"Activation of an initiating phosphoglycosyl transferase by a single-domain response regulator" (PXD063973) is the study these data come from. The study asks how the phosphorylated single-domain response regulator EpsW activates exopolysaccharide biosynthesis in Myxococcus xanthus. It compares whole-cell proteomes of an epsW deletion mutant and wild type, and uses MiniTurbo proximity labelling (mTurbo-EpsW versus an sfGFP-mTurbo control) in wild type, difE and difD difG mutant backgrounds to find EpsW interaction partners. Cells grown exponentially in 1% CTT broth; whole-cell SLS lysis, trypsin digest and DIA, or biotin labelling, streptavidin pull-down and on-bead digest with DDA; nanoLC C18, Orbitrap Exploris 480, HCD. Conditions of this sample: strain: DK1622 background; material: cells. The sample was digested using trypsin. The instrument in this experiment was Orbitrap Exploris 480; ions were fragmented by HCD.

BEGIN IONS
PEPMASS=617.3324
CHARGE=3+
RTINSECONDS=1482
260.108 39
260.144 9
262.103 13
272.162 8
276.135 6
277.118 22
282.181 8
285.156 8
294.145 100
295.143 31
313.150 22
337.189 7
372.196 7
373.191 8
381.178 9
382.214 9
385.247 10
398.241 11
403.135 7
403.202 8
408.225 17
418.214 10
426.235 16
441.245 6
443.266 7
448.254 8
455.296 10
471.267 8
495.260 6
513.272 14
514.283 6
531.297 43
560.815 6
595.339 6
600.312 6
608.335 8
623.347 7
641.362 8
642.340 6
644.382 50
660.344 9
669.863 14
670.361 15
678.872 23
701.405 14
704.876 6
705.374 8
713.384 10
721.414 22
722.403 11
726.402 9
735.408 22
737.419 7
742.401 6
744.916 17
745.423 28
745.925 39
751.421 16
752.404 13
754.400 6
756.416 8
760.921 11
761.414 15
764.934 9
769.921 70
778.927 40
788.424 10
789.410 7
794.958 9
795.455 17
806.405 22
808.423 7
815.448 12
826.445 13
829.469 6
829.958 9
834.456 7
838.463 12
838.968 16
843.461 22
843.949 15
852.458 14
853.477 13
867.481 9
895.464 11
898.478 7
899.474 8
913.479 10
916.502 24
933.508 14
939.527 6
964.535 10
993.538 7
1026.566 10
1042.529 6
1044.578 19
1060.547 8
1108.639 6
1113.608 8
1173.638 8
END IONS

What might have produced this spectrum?
KMSALLGNTKPGASLSFQ
ID confidence: 0.99

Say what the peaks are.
{"y2": 294.145, "b16-H2O^2": 769.921, "b6": 644.382, "b5": 531.297, "b16^2": 778.927, "b9": 916.502, "b14^2": 678.872, "b15^2": 735.408, "y8": 806.405, "y2-NH3": 277.118, "internal PGAS": 313.150, "b17-H2O^2": 843.461, "b10": 1044.578, "b8^2": 408.225, "internal PGASL": 426.235, "b17-NH3^2": 843.949, "b14-NH3^2": 670.361, "b14-H2O^2": 669.863, "b7": 701.405, "b17^2": 852.458, "y15^2": 752.404, "b8": 815.448, "internal LLGN": 398.241, "b4": 418.214, "internal SALL": 385.247, "b10-H2O": 1026.566, "y3": 381.178, "y13^2": 660.344, "b15-H2O^2": 726.402, "b2": 260.144, "internal MSAL": 403.202, "b9-NH3": 899.474, "internal LGN": 285.156, "internal SAL": 272.162, "b9-H2O": 898.478, "b10-NH3^2": 514.283, "internal NTKP": 441.245, "y2-H2O": 276.135}

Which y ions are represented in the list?
y2, y3, y8, y13 and y15.

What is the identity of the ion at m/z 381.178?
The peak at m/z 381.178 is the ion y3, which here means the last 3 residues (SFQ), charge 1+.

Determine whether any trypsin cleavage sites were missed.
n = 1; after K1.

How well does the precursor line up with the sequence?
The theoretical m/z is 617.3329, which gives an error of -0.8 ppm.